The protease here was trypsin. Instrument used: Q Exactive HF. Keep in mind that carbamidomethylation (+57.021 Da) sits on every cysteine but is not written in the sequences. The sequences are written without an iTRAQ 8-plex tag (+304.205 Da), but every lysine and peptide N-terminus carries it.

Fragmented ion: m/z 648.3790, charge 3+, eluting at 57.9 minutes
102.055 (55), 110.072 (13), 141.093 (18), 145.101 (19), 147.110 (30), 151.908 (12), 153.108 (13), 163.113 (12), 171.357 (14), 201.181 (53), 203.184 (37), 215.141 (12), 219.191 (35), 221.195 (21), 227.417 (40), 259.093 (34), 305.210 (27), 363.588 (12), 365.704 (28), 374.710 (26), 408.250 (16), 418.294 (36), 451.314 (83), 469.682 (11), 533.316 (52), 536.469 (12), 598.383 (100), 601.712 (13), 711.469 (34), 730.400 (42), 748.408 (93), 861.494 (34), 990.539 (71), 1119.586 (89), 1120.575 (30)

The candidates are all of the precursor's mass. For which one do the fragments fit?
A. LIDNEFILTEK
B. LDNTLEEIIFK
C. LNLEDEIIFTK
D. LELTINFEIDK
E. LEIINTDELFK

Option B: LDNTLEEIIFK. How many b and y ions match? 2 for A, 9 for B, 2 for C, 2 for D and 4 for E.

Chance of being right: 0.99
Marked peaks:
598.383 → y2
748.408 → b4
1119.586 → b7
451.314 → y1
990.539 → b6
102.055 → immonium E
533.316 → b2
730.400 → b4-H2O
418.294 → b1
861.494 → b5
259.093 → EE internal
711.469 → y3
305.210 → tag ion